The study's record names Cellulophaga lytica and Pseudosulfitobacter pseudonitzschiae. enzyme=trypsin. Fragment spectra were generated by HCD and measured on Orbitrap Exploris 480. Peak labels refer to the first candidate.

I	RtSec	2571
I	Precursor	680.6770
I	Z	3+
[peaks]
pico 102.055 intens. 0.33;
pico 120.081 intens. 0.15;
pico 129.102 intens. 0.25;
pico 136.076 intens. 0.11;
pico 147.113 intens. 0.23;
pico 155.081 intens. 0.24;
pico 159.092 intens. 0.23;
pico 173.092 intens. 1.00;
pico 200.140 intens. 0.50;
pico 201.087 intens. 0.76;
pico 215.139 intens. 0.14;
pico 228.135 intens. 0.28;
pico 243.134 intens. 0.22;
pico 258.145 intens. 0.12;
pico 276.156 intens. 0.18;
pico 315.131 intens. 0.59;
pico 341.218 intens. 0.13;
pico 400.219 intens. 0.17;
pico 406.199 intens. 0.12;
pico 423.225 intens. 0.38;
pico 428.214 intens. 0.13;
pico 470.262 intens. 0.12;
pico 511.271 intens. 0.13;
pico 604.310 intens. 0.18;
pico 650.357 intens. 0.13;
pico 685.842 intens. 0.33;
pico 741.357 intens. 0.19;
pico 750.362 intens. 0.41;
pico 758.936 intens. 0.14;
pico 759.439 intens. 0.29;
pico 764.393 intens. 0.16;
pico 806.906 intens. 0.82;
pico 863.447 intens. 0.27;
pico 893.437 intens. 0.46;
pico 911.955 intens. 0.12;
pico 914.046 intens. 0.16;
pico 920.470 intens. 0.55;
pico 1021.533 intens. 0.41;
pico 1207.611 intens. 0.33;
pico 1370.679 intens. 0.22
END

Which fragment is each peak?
{"102.055": "imm E", "120.081": "imm F", "129.102": "y1-H2O", "136.076": "imm Y", "147.113": "y1", "159.092": "imm W", "173.092": "a2", "200.140": "int NI-CO", "201.087": "b2", "215.139": "int LE-CO", "228.135": "int NI", "243.134": "int LE", "258.145": "y2-H2O", "276.156": "y2", "315.131": "b3", "341.218": "int NIL", "400.219": "a4", "406.199": "y3-NH3", "423.225": "y3", "428.214": "b4", "470.262": "int ENIL", "511.271": "y8²⁺", "604.310": "y9²⁺", "650.357": "y5", "685.842": "y10²⁺", "741.357": "y11-H2O²⁺", "750.362": "y11²⁺", "764.393": "y6", "806.906": "y12²⁺", "863.447": "y13²⁺", "893.437": "y7", "911.955": "y14-NH3²⁺", "920.470": "y14²⁺", "1021.533": "y8", "1207.611": "y9", "1370.679": "y10"}

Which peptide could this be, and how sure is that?
1. AENILEYWKENNIFEK	0.99

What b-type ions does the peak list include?
b2, b3 and b4.

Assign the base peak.
Identity of m/z 173.092: a2 - the first 2 residues (AE), charge 1+, minus CO.